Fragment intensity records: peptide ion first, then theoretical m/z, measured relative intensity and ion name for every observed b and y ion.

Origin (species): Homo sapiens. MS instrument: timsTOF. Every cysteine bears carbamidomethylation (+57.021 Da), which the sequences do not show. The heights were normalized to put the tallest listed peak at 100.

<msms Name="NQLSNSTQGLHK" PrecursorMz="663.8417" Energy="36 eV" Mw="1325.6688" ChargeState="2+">
<mz>243.109 356.193 582.336 644.300 683.383 770.416 930.428 971.490 1084.575</mz>
<abundance>77.4 29.6 100.0 100.0 87.3 53.5 59.1 76.1 67.6</abundance>
<assignment>"b2" "b3" "y5" "b6" "y6" "y7" "b9" "y9" "y10"</assignment>
</msms>

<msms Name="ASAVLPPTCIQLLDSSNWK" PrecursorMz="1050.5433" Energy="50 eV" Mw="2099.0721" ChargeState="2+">
<mz>329.182 442.266 447.235 539.319 621.299 736.326 737.419 962.494 1658.821</mz>
<abundance>100.0 68.9 21.2 56.1 92.4 53.8 56.1 64.4 15.9</abundance>
<assignment>"b4" "b5" "y3" "b6" "y5" "y6" "b8" "y8" "y14"</assignment>
</msms>

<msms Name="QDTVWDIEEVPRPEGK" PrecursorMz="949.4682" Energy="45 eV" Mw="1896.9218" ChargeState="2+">
<mz>345.140 430.230 683.383 745.315 782.452 858.399 1153.621 1215.553 1268.648</mz>
<abundance>80.5 31.7 69.5 81.7 59.8 100.0 43.9 42.7 53.7</abundance>
<assignment>"b3" "y4" "y6" "b6" "y7" "b7" "y10" "b10" "y11"</assignment>
</msms>

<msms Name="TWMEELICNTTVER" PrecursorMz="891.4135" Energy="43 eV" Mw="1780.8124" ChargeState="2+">
<mz>288.134 403.230 419.175 548.217 605.325 677.260 719.368 790.344 879.399 903.428 992.483 1105.567 1234.610 1363.652</mz>
<abundance>56.6 40.6 24.5 100.0 38.5 37.1 41.3 70.6 50.3 81.8 61.5 31.5 44.8 18.9</abundance>
<assignment>"b2" "y3" "b3" "b4" "y5" "b5" "y6" "b6" "y7" "b7" "y8" "y9" "y10" "y11"</assignment>
</msms>

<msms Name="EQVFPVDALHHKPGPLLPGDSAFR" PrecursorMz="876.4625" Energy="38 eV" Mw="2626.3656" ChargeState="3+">
<mz>258.108 357.177 480.257 504.245 613.830 652.305 677.878 700.366 701.367 746.407 749.358 814.936 815.393 862.442 871.478 964.510 1062.571 1072.579 1074.565 1136.105 1185.640 1226.653 1227.134</mz>
<abundance>64.7 40.3 69.8 100.0 43.2 47.5 40.3 34.5 54.0 76.3 24.5 62.6 40.3 44.6 84.9 25.9 96.4 31.7 61.9 71.2 58.3 22.3 9.4</abundance>
<assignment>"b2" "b3" "y4" "b4" "y12++" "y6" "y13++" "b6" "b12++" "y14++" "y7" "y15++" "b7" "y8" "y16++" "y18++" "y20++" "y10" "b20++" "y21++" "y22++" "y12" "b23++"</assignment>
</msms>

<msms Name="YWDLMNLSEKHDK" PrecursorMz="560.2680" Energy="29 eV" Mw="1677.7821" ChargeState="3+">
<mz>350.150 399.199 465.177 527.294 551.271 578.261 607.814 656.336 665.327 743.368 758.367 856.452 970.495</mz>
<abundance>50.8 8.9 84.7 51.6 59.7 34.7 42.7 72.6 100.0 21.8 95.9 22.6 44.4</abundance>
<assignment>"b2" "y3" "b3" "y4" "y9++" "b4" "y10++" "y5" "y11++" "y6" "y12++" "y7" "y8"</assignment>
</msms>

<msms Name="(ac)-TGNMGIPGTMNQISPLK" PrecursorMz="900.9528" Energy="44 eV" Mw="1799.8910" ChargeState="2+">
<mz>444.282 557.366 616.276 685.424 871.398 1002.438</mz>
<abundance>42.4 82.8 100.0 71.7 50.5 69.7</abundance>
<assignment>"y4" "y5" "b6" "y6" "b9" "b10"</assignment>
</msms>

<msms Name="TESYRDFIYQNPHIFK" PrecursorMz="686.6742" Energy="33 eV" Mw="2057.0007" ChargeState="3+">
<mz>294.181 318.130 407.265 450.198 523.775 544.324 580.317 637.294 641.377 652.301 752.321 755.420 789.415 826.379 870.946 882.921 883.478 899.389 914.462 978.984 1012.473 1046.542 1175.537 1303.595</mz>
<abundance>26.7 47.1 16.3 39.5 100.0 46.5 62.2 24.4 84.3 84.3 17.4 25.6 44.8 52.9 55.2 27.3 29.1 41.9 63.4 62.2 41.3 24.4 34.9 26.2</abundance>
<assignment>"y2" "b3" "y3" "b7++" "y8++" "y4" "y9++" "b5" "y5" "b10++" "b6" "y6" "y12++" "b13++" "y13++" "b14++" "y7" "b7" "y14++" "y15++" "b8" "y8" "b9" "b10"</assignment>
</msms>

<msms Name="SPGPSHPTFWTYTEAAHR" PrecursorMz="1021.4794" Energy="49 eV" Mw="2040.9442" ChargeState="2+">
<mz>454.252 563.257 660.310 948.453 1094.505 1479.702</mz>
<abundance>47.7 14.0 10.5 93.0 37.2 100.0</abundance>
<assignment>"y4" "b6" "b7" "y8" "b10" "y12"</assignment>
</msms>

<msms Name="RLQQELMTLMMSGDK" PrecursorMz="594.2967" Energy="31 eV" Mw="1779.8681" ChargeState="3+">
<mz>270.192 319.161 328.180 384.722 398.251 406.193 526.310 537.234 655.352 668.274 768.436 781.358 882.406 899.477 1000.524 1013.446</mz>
<abundance>49.0 28.8 56.1 50.0 42.9 33.8 49.5 44.4 100.0 63.6 31.3 18.7 21.7 40.9 18.2 11.1</abundance>
<assignment>"b2" "y3" "b5++" "b6++" "b3" "y4" "b4" "y5" "b5" "y6" "b6" "y7" "y8" "b7" "b8" "y9"</assignment>
</msms>

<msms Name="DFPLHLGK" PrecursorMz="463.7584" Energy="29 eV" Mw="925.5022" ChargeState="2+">
<mz>317.218 454.277 567.361 664.414 811.482</mz>
<abundance>9.9 30.9 17.9 100.0 10.7</abundance>
<assignment>"y3" "y4" "y5" "y6" "y7"</assignment>
</msms>